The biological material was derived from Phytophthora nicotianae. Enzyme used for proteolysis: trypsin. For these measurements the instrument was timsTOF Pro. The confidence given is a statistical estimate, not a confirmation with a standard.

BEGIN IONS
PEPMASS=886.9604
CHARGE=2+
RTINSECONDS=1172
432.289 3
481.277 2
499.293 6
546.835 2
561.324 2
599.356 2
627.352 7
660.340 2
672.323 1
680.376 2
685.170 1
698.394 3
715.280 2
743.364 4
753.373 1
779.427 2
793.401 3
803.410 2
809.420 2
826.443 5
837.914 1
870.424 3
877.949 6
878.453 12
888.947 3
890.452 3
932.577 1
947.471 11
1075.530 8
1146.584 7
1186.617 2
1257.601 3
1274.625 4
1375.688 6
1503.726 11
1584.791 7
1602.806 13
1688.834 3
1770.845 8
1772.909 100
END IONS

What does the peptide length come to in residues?
17 amino acid residues.

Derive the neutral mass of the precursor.
Take the m/z, subtract 1.00728, multiply what remains by 2, and you get 1771.906 Da.

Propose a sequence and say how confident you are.
- AVVQTQAQGDDVEATLK (high, 99%)

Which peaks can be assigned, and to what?
432.289 is y4 | 481.277 is b5-H2O | 499.293 is b5 | 561.324 is y5 | 599.356 is a6 | 627.352 is b6 | 680.376 is b7-H2O | 698.394 is b7 | 743.364 is y14-H2O²⁺ | 793.401 is y15-NH3²⁺ | 809.420 is b8-NH3 | 826.443 is b8 | 877.949 is prec-H2O²⁺ | 878.453 is prec-NH3²⁺ | 890.452 is y8 | 947.471 is y9 | 1075.530 is y10 | 1146.584 is y11 | 1257.601 is y12-NH3 | 1274.625 is y12 | 1375.688 is y13 | 1503.726 is y14 | 1584.791 is y15-H2O | 1602.806 is y15 | 1772.909 is prec

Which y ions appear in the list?
y4, y5, y8, y9, y10, y11, y12, y13, y14 and y15.

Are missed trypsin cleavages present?
The peptide contains none.

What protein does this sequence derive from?
PDZ domain-containing protein (AM587_10009707, A0A0W8CVH7), residues 613 to 629 (other genes whose proteins hold it: 2).

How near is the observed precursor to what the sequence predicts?
Referenced to the computed m/z of 886.9549, the error is +6.2 ppm.